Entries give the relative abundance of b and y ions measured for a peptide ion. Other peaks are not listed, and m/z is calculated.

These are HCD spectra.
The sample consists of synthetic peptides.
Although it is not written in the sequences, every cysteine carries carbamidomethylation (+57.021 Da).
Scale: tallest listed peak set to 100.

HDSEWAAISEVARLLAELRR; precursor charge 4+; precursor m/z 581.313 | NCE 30
[
690.720 (100) [y18+++]
729.062 (100) [y19+++]
706.920 (71) [y12++]
253.093 (57) [b2]
222.656 (43) [y3++]
532.990 (29) [y14+++]
618.695 (29) [y16+++]
726.284 (29) [b6]
763.462 (29) [y13++]
797.321 (29) [b7]
798.981 (29) [y14++]
175.119 (14) [y1]
469.168 (14) [b4]
834.499 (14) [y15++]
939.971 (14) [b17++]
]

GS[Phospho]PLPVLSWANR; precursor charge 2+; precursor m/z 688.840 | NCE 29
[
942.516 (100) [y8]
471.761 (15) [y8++]
746.394 (12) [y6]
633.310 (10) [y5]
1055.600 (7) [y9]
845.463 (4) [y7]
435.164 (3) [b4]
546.278 (3) [y4]
360.199 (2) [y3]
576.830 (2) [y10++]
175.119 (1) [y1]
]

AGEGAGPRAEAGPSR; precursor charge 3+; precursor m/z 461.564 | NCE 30
[
563.292 (100) [y12++]
656.324 (70) [y14++]
627.813 (39) [y13++]
499.262 (38) [y10++]
534.781 (20) [y11++]
129.066 (14) [b2]
470.752 (14) [y9++]
487.262 (8) [y5]
416.225 (5) [y4]
258.108 (4) [b3]
175.119 (3) [y1]
359.204 (3) [y3]
315.130 (2) [b4]
687.342 (2) [y7]
180.106 (1) [y3++]
208.616 (1) [y4++]
616.305 (1) [y6]
767.379 (1) [b9]
]

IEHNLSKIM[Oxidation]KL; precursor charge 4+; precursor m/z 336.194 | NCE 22
[
404.225 (100) [b10+++]
410.229 (58) [y10+++]
368.225 (10) [y6++]
367.215 (9) [y9+++]
481.789 (8) [y8++]
424.767 (4) [y7++]
132.102 (3) [y1]
520.316 (3) [y4]
190.600 (2) [b3++]
260.197 (2) [y2]
380.193 (2) [b3]
407.232 (2) [y3]
494.236 (2) [b4]
550.318 (2) [y9++]
260.662 (1) [y4++]
324.709 (1) [y5++]
468.269 (1) [b8++]
735.443 (1) [y6]
]

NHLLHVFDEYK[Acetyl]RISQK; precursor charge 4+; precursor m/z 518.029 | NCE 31
[
678.351 (100) [y10++]
604.817 (41) [y9++]
308.172 (39) [b5++]
727.886 (30) [y11++]
615.336 (28) [b5]
252.109 (22) [b2]
531.279 (22) [y12+++]
478.277 (21) [b4]
547.304 (17) [y8++]
365.193 (16) [b3]
606.668 (13) [y14+++]
147.113 (11) [y1]
357.706 (10) [b6++]
482.782 (8) [y7++]
568.974 (8) [y13+++]
488.754 (7) [b8++]
796.415 (7) [y12++]
362.203 (6) [y3]
652.355 (6) [y15+++]
532.276 (5) [b12+++]
553.275 (5) [b9++]
598.981 (4) [b14+++]
631.389 (4) [y5]
801.494 (4) [y6]
431.240 (3) [b7++]
480.242 (3) [b11+++]
485.593 (3) [y11+++]
714.405 (3) [b6]
964.557 (3) [y7]
275.171 (2) [y2]
475.287 (2) [y4]
569.970 (2) [b13+++]
634.807 (2) [b10++]
797.910 (2) [b12++]
852.957 (2) [y13++]
897.968 (2) [b14++]
1093.600 (2) [y8]
1208.627 (2) [y9]
401.251 (1) [y6++]
452.570 (1) [y10+++]
641.667 (1) [b15+++]
854.452 (1) [b13++]
]

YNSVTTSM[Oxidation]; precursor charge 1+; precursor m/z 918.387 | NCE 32
[
253.085 (100) [y2]
278.114 (54) [b2]
365.146 (47) [b3]
166.053 (42) [y1]
354.133 (30) [y3]
455.181 (29) [y4]
565.262 (7) [b5]
464.214 (6) [b4]
554.249 (6) [y5]
]

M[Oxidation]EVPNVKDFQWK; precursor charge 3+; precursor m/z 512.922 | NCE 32
[
581.306 (100) [y9++]
723.346 (29) [y5]
851.441 (18) [y6]
333.192 (15) [y2]
630.840 (15) [y10++]
147.113 (12) [y1]
608.319 (11) [y4]
376.154 (9) [b3]
950.509 (9) [y7]
277.085 (8) [b2]
532.780 (8) [y8++]
426.224 (6) [y6++]
1064.552 (4) [y8]
475.758 (3) [y7++]
1161.605 (3) [y9]
461.251 (2) [y3]
695.362 (2) [y11++]
1076.508 (1) [b9]
]

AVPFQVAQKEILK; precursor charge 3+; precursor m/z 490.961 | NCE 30
[
650.885 (100) [y11++]
171.113 (21) [b2]
829.514 (20) [y7]
928.583 (18) [y8]
602.358 (17) [y10++]
1056.641 (16) [y9]
147.113 (14) [y1]
528.824 (11) [y9++]
630.419 (11) [y5]
758.477 (11) [y6]
543.293 (9) [b5]
260.197 (7) [y2]
1203.710 (7) [y10]
187.144 (4) [y3++]
464.795 (4) [y8++]
315.713 (2) [y5++]
]

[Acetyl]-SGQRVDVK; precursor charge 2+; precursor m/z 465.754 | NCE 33
[
685.326 (100) [b6]
147.113 (37) [y1]
246.181 (29) [y2]
784.395 (14) [b7]
471.231 (7) [b4]
801.458 (7) [y7]
401.233 (5) [y7++]
361.208 (3) [y3]
570.299 (3) [b5]
616.378 (2) [y5]
744.436 (1) [y6]
]